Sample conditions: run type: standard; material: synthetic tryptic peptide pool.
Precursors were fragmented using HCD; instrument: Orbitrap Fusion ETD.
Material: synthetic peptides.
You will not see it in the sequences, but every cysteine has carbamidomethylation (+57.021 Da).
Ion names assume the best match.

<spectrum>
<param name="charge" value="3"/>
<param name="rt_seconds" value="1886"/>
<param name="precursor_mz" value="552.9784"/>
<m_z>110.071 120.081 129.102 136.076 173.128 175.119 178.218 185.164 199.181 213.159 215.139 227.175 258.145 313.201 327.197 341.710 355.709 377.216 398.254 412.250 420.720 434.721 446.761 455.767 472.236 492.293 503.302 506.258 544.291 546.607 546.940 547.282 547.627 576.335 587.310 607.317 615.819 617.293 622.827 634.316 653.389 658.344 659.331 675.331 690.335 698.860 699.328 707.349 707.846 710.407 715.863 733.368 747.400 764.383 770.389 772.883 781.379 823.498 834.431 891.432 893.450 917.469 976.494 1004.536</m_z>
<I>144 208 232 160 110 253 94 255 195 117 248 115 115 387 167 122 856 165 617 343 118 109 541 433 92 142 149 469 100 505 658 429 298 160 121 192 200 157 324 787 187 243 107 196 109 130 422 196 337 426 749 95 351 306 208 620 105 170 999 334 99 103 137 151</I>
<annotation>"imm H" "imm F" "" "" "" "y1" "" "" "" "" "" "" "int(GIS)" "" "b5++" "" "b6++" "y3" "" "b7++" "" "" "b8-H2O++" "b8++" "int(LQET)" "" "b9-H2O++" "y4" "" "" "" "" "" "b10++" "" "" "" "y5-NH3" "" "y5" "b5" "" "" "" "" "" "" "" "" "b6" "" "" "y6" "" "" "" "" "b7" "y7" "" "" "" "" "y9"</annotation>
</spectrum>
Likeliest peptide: FLRVHGISLQETTR (confident)
PTMs: none; Elemental formula: C73H121N23O21; Precursor error: +1.6 ppm; Matched intensity: 41%; Bond coverage: 8 of 13; Order not shown by the fragments: F1-H5